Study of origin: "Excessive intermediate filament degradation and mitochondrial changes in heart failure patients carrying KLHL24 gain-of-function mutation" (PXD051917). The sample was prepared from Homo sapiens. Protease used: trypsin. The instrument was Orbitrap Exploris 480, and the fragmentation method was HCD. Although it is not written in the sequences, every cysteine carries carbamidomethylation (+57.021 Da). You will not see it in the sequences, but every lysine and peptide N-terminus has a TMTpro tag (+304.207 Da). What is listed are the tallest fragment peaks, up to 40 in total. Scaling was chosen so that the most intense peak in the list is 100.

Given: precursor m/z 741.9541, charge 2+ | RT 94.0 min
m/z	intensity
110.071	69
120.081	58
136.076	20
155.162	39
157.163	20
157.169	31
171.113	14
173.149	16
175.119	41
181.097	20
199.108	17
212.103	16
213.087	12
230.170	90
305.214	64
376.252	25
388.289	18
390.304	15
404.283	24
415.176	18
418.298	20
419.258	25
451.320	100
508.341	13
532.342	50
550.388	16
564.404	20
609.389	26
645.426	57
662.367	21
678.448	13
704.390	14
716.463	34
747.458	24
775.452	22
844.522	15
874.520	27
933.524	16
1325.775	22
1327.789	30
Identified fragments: 451.320 = y1, 508.341 = y2, 609.389 = y3, 404.283 = b1, 662.367 = b3, 775.452 = b4, 874.520 = b5, 747.458 = a4, 305.214 = tag ion
First choice: VEELVTGK
Match confidence: high, 99%
Elemental formula: C54[13C]14H117N11[15N]4O20; Mass error: -0.9 ppm; Share of listed intensity explained: 27%; Cleavages seen: 6 of 7; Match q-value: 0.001; Protein match: Ankyrin repeat domain-containing protein 1 (ANKRD1, Q15327); Protein positions: 6-13; Species: Homo sapiens